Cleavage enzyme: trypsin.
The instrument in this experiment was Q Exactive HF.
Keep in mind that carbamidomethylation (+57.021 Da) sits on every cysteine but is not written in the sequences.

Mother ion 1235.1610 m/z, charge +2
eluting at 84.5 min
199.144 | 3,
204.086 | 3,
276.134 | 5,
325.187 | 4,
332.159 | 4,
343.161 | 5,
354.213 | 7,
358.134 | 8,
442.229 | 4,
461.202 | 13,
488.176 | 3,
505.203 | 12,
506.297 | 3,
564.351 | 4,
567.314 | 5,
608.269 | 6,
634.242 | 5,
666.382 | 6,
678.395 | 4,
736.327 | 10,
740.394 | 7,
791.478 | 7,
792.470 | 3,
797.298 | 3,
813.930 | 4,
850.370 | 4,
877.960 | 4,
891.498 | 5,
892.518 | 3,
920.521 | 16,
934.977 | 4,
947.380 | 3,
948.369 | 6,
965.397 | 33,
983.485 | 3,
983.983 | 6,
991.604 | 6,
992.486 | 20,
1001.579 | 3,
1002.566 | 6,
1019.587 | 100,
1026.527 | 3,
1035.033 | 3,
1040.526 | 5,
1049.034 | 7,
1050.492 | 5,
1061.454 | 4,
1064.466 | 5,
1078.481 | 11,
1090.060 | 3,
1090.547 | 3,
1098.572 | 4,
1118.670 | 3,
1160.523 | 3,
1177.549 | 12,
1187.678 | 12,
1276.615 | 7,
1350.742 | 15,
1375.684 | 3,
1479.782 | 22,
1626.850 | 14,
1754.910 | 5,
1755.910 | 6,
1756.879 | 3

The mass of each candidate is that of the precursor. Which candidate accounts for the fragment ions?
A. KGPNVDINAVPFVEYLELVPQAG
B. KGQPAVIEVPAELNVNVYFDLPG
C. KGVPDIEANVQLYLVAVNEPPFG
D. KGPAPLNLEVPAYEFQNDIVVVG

D, peptide KGPAPLNLEVPAYEFQNDIVVVG.

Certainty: very high
Peak labels: b10 1019.59; b14 1479.78; b18++ 992.49; b9 920.52; b13 1350.74; b15 1626.85; int. PAYE 461.20; int. FQND 505.20; b12 1187.68; int. PAYEFQ 736.33; int. QND 358.13; b4 354.21; b14++ 740.39; b19++ 1049.03; b8 791.48; int. PLNLEV 666.38; b10-NH3 1002.57; b16 isotope 1755.91; b18-NH3++ 983.98; int. PAYEF 608.27; int. FQ 276.13; b19-NH3++ 1040.53; b16 1754.91; int. NDI 343.16; int. PLNLE 567.31; b20++ 1098.57; b16++ 877.96; b6 564.35; b15++ 813.93; int. PLN 325.19; int. PAY 332.16; int. NDIV 442.23; b7 678.40; b17++ 934.98; int. VV 199.14; b18-H2O++ 983.49; b20-NH3++ 1090.06; b10-H2O 1001.58